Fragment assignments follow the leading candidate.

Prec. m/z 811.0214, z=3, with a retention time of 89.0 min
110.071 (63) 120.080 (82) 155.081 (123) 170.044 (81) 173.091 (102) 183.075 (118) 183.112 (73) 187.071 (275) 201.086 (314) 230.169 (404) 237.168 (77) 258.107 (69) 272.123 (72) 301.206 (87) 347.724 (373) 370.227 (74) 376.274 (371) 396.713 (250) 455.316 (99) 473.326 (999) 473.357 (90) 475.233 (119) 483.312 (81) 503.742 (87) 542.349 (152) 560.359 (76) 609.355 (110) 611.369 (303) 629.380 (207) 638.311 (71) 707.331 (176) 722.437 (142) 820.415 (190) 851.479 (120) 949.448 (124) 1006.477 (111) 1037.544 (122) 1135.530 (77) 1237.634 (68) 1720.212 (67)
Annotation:
376.27: y1 +K(+229.16)
820.42: y5
475.23: y6++ +E
1006.48: y7 +G
503.74: y7++
230.17: intact tag
Peptide: (+229.16)-EEEEEYEEEGEEEGEK(+229.16)
Estimated confidence: 90%
Alternative assignments: n/a
Molecular formula: C95[13C]8H153N19[15N]2O46
Precursor error: -2.6 ppm
Bond coverage: 4 of 15
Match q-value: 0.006
Measured neutral mass: 2430.042 Da
Order not fixed by the main ion series: E1-E9, E12-E15

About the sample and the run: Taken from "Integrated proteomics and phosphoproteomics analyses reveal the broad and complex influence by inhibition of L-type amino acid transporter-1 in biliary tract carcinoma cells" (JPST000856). Sample origin: Homo sapiens. Sample details: strain: KKU-055; material: biliary tract cancer cells; extract: IMAC phosphopeptide enrichment. Digestion of the proteins employed trypsin. The peptides were measured on Q Exactive.